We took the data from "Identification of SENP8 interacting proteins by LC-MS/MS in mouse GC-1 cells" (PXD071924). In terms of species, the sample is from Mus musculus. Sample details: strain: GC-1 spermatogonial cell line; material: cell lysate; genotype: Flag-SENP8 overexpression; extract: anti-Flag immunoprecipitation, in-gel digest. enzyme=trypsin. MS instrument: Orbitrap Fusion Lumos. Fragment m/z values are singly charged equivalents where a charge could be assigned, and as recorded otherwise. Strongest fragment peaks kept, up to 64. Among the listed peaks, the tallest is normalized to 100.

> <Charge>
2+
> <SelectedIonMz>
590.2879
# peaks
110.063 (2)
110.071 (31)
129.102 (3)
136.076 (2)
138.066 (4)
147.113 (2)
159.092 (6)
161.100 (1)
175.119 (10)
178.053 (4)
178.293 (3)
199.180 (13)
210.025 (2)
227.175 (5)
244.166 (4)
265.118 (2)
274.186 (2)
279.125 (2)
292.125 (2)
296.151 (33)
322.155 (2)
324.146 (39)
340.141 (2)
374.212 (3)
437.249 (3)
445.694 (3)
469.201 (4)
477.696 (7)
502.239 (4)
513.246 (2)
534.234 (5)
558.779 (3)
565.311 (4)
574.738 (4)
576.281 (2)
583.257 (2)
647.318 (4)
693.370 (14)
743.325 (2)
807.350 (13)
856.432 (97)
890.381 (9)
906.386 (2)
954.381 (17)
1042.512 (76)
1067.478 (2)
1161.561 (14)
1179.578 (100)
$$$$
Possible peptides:
1. HWYQQYVR 0.99
Modified residues: none
Chemical formula: C56H74N16O13
Calculated mass: 1178.5621 Da
Cleavages seen: 7 of 7
Protein's organism: Mus musculus
Observed mass: 1178.561 Da
Residues the ladder does not order: none
Fragment assignments:
precursor: 1179.578
y6: 856.432
y7: 1042.512
b2: 324.146
a2: 296.151
immonium H: 110.071
y5: 693.370
y1: 175.119
immonium W: 159.092
y4: 565.311
b3-H2O: 469.201
y3: 437.249
y7-NH3++: 513.246
b5: 743.325
immonium Y: 136.076
b6: 906.386
y2: 274.186